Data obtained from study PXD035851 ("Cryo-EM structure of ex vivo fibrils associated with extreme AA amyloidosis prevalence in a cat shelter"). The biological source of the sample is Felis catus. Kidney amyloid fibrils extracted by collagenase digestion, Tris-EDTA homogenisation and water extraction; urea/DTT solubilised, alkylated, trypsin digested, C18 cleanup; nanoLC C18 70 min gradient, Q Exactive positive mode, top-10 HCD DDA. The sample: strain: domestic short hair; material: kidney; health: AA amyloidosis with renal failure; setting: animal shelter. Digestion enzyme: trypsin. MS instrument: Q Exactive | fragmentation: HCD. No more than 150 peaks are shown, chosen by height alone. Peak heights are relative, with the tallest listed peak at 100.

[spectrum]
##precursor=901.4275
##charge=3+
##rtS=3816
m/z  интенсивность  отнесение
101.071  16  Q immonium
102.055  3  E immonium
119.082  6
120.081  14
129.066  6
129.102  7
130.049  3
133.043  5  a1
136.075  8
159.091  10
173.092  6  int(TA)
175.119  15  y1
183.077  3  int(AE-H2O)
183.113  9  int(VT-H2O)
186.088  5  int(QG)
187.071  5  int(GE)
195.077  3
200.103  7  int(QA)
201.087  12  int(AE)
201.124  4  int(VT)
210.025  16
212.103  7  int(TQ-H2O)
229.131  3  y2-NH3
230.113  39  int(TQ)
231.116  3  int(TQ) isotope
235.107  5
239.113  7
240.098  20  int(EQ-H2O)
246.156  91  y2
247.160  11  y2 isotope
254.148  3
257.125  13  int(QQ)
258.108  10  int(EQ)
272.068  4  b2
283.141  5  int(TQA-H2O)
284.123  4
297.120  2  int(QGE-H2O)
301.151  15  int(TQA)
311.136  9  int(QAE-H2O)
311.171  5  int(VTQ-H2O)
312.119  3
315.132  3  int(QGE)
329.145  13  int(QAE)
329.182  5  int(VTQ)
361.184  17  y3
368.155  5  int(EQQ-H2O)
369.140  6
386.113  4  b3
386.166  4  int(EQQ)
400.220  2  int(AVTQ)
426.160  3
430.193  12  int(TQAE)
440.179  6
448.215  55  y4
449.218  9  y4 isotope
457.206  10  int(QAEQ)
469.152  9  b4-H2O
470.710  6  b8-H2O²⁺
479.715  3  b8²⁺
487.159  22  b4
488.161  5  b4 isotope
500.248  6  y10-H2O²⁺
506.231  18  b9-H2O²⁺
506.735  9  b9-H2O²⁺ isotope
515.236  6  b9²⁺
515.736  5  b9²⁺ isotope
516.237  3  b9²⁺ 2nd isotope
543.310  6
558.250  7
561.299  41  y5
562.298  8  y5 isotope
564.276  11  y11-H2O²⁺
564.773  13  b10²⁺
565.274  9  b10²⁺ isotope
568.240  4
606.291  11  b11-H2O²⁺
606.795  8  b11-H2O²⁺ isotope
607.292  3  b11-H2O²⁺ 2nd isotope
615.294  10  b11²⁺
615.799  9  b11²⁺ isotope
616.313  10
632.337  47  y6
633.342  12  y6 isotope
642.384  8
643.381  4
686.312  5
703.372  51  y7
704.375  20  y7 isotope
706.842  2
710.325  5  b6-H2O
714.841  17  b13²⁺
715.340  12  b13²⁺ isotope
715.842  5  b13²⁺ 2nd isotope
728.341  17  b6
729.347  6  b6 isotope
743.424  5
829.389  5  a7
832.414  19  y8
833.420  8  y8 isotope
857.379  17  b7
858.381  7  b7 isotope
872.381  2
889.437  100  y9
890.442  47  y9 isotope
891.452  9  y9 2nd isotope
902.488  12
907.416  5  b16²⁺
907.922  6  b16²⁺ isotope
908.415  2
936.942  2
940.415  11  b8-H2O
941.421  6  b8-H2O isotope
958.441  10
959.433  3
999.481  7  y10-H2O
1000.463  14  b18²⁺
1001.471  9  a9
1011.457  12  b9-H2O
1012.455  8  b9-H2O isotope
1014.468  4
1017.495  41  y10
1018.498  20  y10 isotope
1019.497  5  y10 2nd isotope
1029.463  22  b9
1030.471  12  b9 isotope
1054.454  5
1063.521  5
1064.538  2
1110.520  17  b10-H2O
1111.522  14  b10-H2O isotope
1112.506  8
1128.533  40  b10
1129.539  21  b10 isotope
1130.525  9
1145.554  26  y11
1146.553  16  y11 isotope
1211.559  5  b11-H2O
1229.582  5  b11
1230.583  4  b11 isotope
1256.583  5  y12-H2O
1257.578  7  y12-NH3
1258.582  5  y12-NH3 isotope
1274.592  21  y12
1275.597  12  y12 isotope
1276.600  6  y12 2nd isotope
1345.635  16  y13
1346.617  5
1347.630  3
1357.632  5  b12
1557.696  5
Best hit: C(cam)Q(-nh3)NTKLETAVTQAEQQGEAALSDAR
Est. probability: 40%
Not ruled out: C(cam)QN(-nh3)TKLETAVTQAEQQGEAALSDAR (30%); anything else (30%)